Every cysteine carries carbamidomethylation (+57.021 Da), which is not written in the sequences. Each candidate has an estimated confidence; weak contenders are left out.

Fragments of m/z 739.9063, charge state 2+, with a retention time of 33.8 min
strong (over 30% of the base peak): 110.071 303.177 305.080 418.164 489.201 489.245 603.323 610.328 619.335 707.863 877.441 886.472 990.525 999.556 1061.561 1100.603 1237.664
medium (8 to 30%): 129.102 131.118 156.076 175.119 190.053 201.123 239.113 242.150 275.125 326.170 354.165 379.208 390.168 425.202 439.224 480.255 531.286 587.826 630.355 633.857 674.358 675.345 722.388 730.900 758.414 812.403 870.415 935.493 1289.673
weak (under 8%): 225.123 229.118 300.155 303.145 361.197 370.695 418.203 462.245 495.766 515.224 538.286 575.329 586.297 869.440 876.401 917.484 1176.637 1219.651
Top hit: LQHTLQQVLDQR
Certainty: 99%
Other candidates: none
Formula: C63H107N21O20
Calculated monoisotopic mass: 1477.8001 Da
Mass error: -1.4 ppm
Share of listed intensity explained: 45%
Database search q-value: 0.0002
Organism: Homo sapiens
Measured neutral mass: 1477.798 Da
Residues whose order the peaks leave open: L1-Q2
Labelled peaks: 110.071 imm. H, 175.119 y1, 201.123 int. LD-CO, 225.123 b2-NH3, 229.118 int. LD, 239.113 int. HT, 242.150 b2, 303.177 y2, 379.208 b3, 418.203 y3, 462.245 b4-H2O, 480.255 b4, 531.286 y4, 575.329 b5-H2O, 610.328 y10-H2O^2, 619.335 y10^2, 630.355 y5, 674.358 y11-H2O^2, 730.900 parent-H2O^2, 758.414 y6, 869.440 y7-NH3, 886.472 y7, 999.556 y8, 1100.603 y9, 1176.637 b10, 1219.651 y10-H2O, 1237.664 y10

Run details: This one is from Homo sapiens. Conditions of this sample: material: right atrium biopsy; clinical group: mitral valve regurgitation; fraction: 3. Digestion protease: trypsin. These are HCD spectra acquired on Q Exactive.